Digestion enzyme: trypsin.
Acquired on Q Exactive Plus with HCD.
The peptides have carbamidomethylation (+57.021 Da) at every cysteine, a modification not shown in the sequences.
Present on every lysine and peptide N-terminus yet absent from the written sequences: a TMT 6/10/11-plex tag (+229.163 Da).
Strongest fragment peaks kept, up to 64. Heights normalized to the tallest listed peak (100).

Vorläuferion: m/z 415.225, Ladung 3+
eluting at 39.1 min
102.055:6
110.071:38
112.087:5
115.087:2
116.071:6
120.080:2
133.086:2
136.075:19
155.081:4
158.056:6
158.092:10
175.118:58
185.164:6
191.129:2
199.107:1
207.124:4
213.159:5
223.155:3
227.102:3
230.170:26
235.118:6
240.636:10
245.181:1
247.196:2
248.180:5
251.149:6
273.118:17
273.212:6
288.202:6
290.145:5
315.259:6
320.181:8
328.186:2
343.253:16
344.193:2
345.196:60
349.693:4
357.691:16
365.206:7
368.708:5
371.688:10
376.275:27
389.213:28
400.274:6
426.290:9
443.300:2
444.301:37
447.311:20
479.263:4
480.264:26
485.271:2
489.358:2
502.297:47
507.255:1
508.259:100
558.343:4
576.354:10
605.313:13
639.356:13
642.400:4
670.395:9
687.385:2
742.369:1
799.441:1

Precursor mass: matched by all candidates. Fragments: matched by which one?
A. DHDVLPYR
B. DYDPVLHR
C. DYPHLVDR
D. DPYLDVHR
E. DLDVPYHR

The answer is C. Matched b and y fragment ions: 2 for A, 4 for B, 12 for C, 5 for D and 2 for E.

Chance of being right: 99%
Peak assignments:
| m/z | ion |
|---|---|
| 175.118 | y1 |
| 290.145 | y2 |
| 389.213 | y3 |
| 502.297 | y4 |
| 639.356 | y5 |
| 320.181 | y5++ |
| 368.708 | y6++ |
| 345.196 | b1 |
| 508.259 | b2 |
| 605.313 | b3 |
| 742.369 | b4 |
| 371.688 | b4++ |
| 158.092 | y1-NH3 |
| 273.118 | y2-NH3 |
| 485.271 | y4-NH3 |
| 480.264 | a2 |
| 185.164 | internal-LV-CO |
| 207.124 | internal-PH-CO |
| 213.159 | internal-LV |
| 223.155 | internal-HL-CO |
| 235.118 | internal-PH |
| 251.149 | internal-HL |
| 328.186 | internal-LVD |
| 110.071 | immonium H |
| 112.087 | immonium R-NH3 |
| 136.075 | immonium Y |
| 230.170 | tag ion |